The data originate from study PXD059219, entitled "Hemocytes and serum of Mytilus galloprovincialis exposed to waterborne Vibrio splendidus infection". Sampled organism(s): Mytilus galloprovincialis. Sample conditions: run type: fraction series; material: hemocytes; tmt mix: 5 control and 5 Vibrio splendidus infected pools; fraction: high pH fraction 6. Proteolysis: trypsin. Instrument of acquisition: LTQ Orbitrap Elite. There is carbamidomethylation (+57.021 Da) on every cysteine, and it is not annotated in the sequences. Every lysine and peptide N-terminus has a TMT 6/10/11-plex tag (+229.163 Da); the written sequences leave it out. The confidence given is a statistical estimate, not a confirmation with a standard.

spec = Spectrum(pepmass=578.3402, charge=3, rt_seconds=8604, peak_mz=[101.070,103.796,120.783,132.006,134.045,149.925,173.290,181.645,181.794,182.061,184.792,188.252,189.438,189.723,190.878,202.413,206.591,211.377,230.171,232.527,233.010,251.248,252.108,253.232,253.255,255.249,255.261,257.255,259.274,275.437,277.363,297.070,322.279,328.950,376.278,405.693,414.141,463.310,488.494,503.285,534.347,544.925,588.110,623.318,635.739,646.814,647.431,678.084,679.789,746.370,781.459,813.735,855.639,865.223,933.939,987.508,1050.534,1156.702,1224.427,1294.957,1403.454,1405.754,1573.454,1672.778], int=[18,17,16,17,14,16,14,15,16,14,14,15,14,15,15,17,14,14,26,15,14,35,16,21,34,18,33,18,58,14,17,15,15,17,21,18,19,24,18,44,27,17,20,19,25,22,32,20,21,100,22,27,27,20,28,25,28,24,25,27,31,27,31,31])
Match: ICQDLQVLASK, probability 99%
Formula: C70[13C]8H135N17[15N]2O22S
Calculated mass: 1731.9959 Da
Bond coverage: 7 of 10
Protein's organism: Mytilus galloprovincialis
Order not shown by the fragments: I1-C2, Q3-D4, L5-Q6
Annotated peaks: 376.278: y1, 463.310: y2, 534.347: y3, 647.431: y4, 503.285: b2, 746.370: b4, 987.508: b6, 101.070: immonium Q, 230.171: cleaved tag